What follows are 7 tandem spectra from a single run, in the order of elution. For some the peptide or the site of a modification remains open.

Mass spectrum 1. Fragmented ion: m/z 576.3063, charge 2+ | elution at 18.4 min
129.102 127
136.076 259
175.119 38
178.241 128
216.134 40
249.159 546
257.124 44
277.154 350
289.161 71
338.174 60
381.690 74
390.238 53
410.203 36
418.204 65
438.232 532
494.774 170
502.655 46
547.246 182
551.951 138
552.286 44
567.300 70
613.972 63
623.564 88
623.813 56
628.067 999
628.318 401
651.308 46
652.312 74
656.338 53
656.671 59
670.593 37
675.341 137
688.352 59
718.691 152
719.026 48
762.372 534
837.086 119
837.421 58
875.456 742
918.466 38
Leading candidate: YILSKEEGGR
Certainty: confident
Mods: none | Bond coverage: 8 of 9 | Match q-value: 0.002 | Order not fixed by the main ion series: none
Peaks accounted for: 136.076 (imm. Y) | 175.119 (y1) | 216.134 (int. SK) | 249.159 (a2) | 277.154 (b2) | 289.161 (y3) | 338.174 (y6(2+)) | 381.690 (y7(2+)) | 390.238 (b3) | 418.204 (y4) | 438.232 (y8(2+)) | 494.774 (y9(2+)) | 547.246 (y5) | 567.300 (prec-H2O(2+)) | 675.341 (y6) | 762.372 (y7) | 875.456 (y8)

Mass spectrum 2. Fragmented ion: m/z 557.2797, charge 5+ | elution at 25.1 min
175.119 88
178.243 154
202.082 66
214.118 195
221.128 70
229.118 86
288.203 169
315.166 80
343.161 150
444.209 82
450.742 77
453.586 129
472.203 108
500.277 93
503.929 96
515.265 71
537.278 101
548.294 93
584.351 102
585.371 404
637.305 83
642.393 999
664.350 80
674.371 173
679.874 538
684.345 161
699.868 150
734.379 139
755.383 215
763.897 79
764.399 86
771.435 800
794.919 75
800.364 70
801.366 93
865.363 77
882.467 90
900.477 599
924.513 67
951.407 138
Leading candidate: METKTESSGIETEPTVHHLPLSTEK as its M+1 isotope
Certainty: possible
Peaks accounted for: 453.586 (y12(3+)) | 674.371 (y6) | 679.874 (y12(2+)) | 794.919 (y14(2+)) | 924.513 (y8) | 951.407 (b9)

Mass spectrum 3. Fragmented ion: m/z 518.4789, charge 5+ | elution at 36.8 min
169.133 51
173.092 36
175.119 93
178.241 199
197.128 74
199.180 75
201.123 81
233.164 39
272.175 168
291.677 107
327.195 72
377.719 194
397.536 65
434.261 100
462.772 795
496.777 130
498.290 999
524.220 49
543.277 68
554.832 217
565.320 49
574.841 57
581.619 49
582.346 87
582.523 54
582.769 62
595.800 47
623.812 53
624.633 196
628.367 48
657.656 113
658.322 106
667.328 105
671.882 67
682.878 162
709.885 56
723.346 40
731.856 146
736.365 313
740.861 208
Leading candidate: QHNSGPN[Deamidated]SKPVVSFIAGLTAPPGRR
Certainty: possible
Also possible: Q[Deamidated]HNSGPNSKPVVSFIAGLTAPPGRR (unlikely); QHN[Deamidated]SGPNSKPVVSFIAGLTAPPGRR (unlikely)
Same sequence; the site is what is uncertain.
Peaks accounted for, assuming the first: 169.133 (int. PV-CO) | 173.092 (int. TA) | 175.119 (y1) | 197.128 (int. PV) | 291.677 (y5(2+)) | 327.195 (y6(2+)) | 377.719 (y7(2+)) | 434.261 (y8(2+)) | 462.772 (y9(2+)) | 498.290 (y10(2+)) | 524.220 (b5) | 554.832 (y11(2+)) | 565.320 (y5-NH3) | 582.346 (y5) | 623.812 (b12(2+)) | 628.367 (y12(2+)) | 658.322 (b13-H2O(2+)) | 667.328 (b13(2+)) | 671.882 (y13(2+)) | 731.856 (b14-H2O(2+)) | 740.861 (b14(2+))

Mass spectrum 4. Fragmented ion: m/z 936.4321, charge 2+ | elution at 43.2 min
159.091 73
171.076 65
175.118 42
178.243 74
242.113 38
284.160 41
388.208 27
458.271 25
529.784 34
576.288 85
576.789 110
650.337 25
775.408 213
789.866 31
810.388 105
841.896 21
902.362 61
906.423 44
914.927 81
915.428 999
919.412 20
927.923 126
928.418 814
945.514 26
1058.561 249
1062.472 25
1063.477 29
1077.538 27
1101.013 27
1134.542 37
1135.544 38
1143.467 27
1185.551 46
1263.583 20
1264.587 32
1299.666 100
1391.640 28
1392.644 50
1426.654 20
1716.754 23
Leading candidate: [Carbamyl]-FSWGAEGQRPGFGYGGR
Certainty: unlikely
Peaks accounted for: 159.091 (imm. W) | 175.118 (y1) | 576.288 (y11(2+)) | 576.789 (y11(2+) iso1) | 810.388 (y8) | 927.923 (prec-NH3(2+)) | 1062.472 (b9) | 1063.477 (b9 iso1) | 1077.538 (y10-NH3) | 1134.542 (y11-NH3) | 1135.544 (y11-NH3 iso1) | 1263.583 (y12-NH3) | 1391.640 (y14-NH3)

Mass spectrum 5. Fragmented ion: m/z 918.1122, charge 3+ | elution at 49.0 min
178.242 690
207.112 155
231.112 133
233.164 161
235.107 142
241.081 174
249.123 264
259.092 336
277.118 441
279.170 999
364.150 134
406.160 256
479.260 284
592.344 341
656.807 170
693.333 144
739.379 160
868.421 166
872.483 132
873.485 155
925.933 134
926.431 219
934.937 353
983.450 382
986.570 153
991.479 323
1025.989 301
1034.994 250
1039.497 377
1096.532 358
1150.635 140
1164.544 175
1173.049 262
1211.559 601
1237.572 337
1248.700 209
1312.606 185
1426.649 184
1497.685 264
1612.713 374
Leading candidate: VIEHIM[Oxidation]EDLDTNADKQLSFEEFI
Certainty: probable
Mods: oxidation on M6 | Bond coverage: 16 of 22 | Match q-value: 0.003 | Order not fixed by the main ion series: V1-H4, K15-Q16, F19-E20, F22-I23
Peaks accounted for: 207.112 (int. SF-CO) | 235.107 (int. SF) | 241.081 (int. EE-H2O) | 249.123 (int. FE-CO) | 259.092 (int. EE) | 277.118 (int. FE) | 279.170 (y2) | 364.150 (int. SFE) | 406.160 (int. FEE) | 479.260 (b4) | 592.344 (b5) | 656.807 (b11(2+)) | 739.379 (b6) | 868.421 (b7) | 925.933 (b16-H2O(2+)) | 926.431 (b16-NH3(2+)) | 934.937 (b16(2+)) | 983.450 (b8) | 991.479 (b17(2+)) | 1025.989 (b18-H2O(2+)) | 1034.994 (b18(2+)) | 1096.532 (b9) | 1164.544 (b20-NH3(2+)) | 1173.049 (b20(2+)) | 1211.559 (b10) | 1237.572 (b21(2+)) | 1312.606 (b11) | 1426.649 (b12) | 1497.685 (b13) | 1612.713 (b14)

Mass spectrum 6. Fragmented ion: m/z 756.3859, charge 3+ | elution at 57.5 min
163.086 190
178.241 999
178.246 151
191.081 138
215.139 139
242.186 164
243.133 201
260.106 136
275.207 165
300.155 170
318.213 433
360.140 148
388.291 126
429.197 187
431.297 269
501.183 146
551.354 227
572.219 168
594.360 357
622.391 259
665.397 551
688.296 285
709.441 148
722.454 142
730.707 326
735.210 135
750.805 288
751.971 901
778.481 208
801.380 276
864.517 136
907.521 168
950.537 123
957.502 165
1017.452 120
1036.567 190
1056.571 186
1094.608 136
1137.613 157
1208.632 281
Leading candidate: ADLEMQIESLTEELAYLK[Carbamyl]K
Certainty: probable
Also possible: ADLEMQIESLTEELAYLKK[Carbamyl] (unlikely)
Same sequence; the site is what is uncertain.
Mods: carbamylation on K18 | Bond coverage: 13 of 18 | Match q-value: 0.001 | Order not fixed by the main ion series: A1-L3, M5-Q6, E8-S9, K18-K19
Peaks accounted for, assuming the first: 300.155 (b3) | 318.213 (y2) | 360.140 (int. TEE) | 429.197 (b4) | 431.297 (y3) | 594.360 (y4) | 665.397 (y5) | 688.296 (b6) | 778.481 (y6) | 801.380 (b7) | 907.521 (y7) | 1017.452 (b9) | 1036.567 (y8) | 1137.613 (y9)

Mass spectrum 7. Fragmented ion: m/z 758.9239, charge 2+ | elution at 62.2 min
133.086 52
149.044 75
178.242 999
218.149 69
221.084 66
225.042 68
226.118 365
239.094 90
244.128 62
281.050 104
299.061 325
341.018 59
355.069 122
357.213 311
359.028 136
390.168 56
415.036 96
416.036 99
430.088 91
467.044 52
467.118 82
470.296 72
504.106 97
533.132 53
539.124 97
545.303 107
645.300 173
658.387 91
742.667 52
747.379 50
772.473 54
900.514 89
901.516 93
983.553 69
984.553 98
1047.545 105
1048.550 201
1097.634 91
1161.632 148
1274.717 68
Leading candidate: [Carbamyl]-TVLIM[Oxidation]ELINNVAK
Certainty: probable
Mods: carbamylation on the N-terminus and oxidation on M5 | Bond coverage: 7 of 12 | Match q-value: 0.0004 | Order not fixed by the main ion series: T1-V2, E6-L7, N9-V11, A12-K13
Peaks accounted for: 218.149 (y2) | 226.118 (b2-H2O) | 244.128 (b2) | 357.213 (b3) | 390.168 (int. IM[Oxidation]E) | 470.296 (b4) | 545.303 (y5) | 658.387 (y6) | 900.514 (y8) | 901.516 (y8 iso1) | 983.553 (y9-CH4SO) | 1047.545 (y9)

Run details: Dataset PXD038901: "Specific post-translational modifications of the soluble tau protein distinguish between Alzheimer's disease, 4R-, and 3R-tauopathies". The sample is from Homo sapiens. Conditions of this sample: material: post mortem brain cortex. Digest: trypsin. Setup: Orbitrap Fusion Lumos, HCD.